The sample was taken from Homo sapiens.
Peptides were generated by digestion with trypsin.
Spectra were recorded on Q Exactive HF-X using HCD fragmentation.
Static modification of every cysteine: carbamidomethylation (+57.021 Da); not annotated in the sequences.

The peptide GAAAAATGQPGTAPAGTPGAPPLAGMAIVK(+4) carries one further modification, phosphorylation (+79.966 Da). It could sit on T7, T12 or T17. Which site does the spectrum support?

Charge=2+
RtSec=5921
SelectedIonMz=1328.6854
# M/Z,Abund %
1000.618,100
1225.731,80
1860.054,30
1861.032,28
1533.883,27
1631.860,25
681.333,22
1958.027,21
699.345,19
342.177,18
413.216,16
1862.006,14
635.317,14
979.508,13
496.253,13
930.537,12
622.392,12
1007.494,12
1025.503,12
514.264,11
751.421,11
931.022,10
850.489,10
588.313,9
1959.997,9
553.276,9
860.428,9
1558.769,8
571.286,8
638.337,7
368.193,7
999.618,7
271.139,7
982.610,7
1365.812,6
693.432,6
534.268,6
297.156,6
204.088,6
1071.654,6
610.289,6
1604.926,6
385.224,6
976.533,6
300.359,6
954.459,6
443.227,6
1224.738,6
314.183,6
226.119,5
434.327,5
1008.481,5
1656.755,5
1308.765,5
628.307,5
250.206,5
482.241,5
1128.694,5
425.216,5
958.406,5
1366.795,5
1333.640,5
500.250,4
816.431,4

The peptide is GAAAAATGQPGTAPAGT(ph)PGAPPLAGMAIVK(+4); the site is T17. Modification at T17 explains b12 at 954.459, b13 at 1025.503 and y17 at 1631.860; modification at T12 does not. Looking at b9 at 699.345, y17 at 1631.860 and y21 at 1958.027, the match is with T17, not with T7.

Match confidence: secure
Fragment assignments: internal QP at 226.119 | y2 at 250.206 | b4 at 271.139 | internal APAG at 297.156 | a5 at 314.183 | b5 at 342.177 | b6 at 413.216 | y4 at 434.327 | b7-H2O at 496.253 | b7 at 514.264 | b8-H2O at 553.276 | b8 at 571.286 | y6 at 622.392 | b9-H2O at 681.333 | y7 at 693.432 | b9 at 699.345 | y17 2+ at 816.431 | y21-H3PO4 2+ at 930.537 | b12 at 954.459 | y21 2+ at 979.508 | y10 at 1000.618 | b13-H2O at 1007.494 | b13-NH3 at 1008.481 | b13 at 1025.503 | y11 at 1071.654 | y13 at 1225.731 | y14-H3PO4 at 1308.765 | b17-H3PO4 at 1333.640 | y17-H3PO4 at 1533.883 | b20-H3PO4 at 1558.769 | y18-H3PO4 at 1604.926 | y17 at 1631.860 | b20 at 1656.755 | y21-H3PO4 at 1860.054 | y21 at 1958.027